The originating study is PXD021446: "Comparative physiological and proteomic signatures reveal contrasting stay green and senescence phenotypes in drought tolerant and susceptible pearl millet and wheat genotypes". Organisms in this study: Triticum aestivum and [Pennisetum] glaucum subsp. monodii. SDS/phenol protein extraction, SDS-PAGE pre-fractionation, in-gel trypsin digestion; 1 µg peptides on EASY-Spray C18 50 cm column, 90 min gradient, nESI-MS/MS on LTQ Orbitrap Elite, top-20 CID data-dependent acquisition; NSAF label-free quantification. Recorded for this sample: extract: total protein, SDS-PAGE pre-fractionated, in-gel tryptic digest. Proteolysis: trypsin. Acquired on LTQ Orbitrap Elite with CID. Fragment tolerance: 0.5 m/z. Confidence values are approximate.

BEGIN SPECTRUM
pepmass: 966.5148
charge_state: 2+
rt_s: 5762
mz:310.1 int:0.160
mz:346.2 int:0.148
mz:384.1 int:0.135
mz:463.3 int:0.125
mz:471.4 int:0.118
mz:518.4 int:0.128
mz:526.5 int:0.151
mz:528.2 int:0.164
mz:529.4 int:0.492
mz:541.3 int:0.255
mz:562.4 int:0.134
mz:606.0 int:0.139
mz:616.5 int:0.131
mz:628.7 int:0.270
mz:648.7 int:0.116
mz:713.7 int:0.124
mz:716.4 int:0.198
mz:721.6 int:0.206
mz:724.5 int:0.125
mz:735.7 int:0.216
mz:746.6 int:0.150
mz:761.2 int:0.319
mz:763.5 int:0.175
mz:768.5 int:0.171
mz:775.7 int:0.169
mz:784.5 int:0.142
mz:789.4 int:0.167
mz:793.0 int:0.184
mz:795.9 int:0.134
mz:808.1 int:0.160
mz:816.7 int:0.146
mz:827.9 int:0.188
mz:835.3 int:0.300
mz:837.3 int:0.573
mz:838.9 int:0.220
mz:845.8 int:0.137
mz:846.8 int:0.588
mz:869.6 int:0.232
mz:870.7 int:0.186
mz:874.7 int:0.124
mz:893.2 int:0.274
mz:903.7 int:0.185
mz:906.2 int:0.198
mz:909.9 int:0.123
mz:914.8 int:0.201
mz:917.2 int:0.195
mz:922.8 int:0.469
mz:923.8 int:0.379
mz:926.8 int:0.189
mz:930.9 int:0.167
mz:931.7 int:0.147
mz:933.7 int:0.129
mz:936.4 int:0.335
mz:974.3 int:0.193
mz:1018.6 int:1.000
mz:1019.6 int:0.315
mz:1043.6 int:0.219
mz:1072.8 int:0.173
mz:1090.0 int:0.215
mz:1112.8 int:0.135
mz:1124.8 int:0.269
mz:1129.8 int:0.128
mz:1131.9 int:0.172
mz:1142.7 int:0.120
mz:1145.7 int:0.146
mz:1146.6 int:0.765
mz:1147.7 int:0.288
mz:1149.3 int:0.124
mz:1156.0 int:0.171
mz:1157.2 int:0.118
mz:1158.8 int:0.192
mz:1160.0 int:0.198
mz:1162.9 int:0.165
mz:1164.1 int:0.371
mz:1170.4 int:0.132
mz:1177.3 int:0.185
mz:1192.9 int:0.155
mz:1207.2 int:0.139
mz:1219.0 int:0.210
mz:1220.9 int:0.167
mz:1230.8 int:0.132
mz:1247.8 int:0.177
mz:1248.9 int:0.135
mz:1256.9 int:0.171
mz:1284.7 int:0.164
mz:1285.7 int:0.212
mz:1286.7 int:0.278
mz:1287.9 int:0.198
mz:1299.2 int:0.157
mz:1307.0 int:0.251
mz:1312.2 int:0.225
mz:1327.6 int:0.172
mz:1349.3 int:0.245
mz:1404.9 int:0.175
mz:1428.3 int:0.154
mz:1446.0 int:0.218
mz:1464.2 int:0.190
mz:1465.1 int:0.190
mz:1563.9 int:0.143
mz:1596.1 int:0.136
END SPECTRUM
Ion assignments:
y5 529.4
y7 +FV 775.7
y8 +A 846.8
y10 +GD 1018.6
y12 +GA 1146.6
y13 +T 1247.8
y17-H2O^2 837.3
b7-H2O 768.5
b13-H2O 1286.7
y10 iso1 1019.6
y12 iso1 1147.7
y13 iso1 1248.9
Ranking:
1. IQQVDTTGAGDAFVGALLR (0.99)
Modified residues: none | Elemental formula: C84H138N24O28 | Precursor mass error: +2.0 ppm | Neutral mass: 1931.015 Da | Residues whose order the peaks leave open: I1-T6, G8-A9, G10-D11, F13-V14, G15-R19